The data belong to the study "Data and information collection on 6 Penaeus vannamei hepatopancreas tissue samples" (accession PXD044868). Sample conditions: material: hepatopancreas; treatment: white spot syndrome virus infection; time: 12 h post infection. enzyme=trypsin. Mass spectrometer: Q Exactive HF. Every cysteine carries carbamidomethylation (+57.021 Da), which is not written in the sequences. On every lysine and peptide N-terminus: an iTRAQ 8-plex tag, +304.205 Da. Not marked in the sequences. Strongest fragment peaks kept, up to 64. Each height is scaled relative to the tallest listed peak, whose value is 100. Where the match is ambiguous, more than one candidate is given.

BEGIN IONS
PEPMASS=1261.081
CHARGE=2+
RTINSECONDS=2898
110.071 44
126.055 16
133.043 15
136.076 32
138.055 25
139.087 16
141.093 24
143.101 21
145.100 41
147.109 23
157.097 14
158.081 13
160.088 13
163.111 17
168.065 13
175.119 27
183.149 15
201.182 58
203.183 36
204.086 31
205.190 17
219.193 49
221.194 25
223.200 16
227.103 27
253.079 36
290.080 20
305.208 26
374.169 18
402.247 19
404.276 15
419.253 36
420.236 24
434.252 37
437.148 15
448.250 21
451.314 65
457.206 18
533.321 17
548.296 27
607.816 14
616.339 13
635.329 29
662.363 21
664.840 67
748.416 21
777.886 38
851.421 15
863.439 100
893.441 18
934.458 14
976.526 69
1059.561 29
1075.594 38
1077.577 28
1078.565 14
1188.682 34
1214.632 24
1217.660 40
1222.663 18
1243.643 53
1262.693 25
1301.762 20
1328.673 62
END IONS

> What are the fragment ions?
b(5) = 863.44, b(6) = 976.53, b(9)^2+ = 664.84, b(9) = 1328.67, imm. H = 110.07, b(11)^2+ = 777.89, b(1) = 419.25, imm. Y = 136.08, b(3) = 635.33, b(7)-18 = 1059.56, b(7) = 1077.58, b(2) = 548.30, b(8) = 1214.63, b(4) = 748.42, int PEF = 374.17, b(13)-17^2+ = 893.44, b(12)^2+ = 851.42, int CEF = 437.15, imm. C(cam) = 133.04

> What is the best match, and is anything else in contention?
NESIDLTHNPEFTTCEFY (confidence 99%)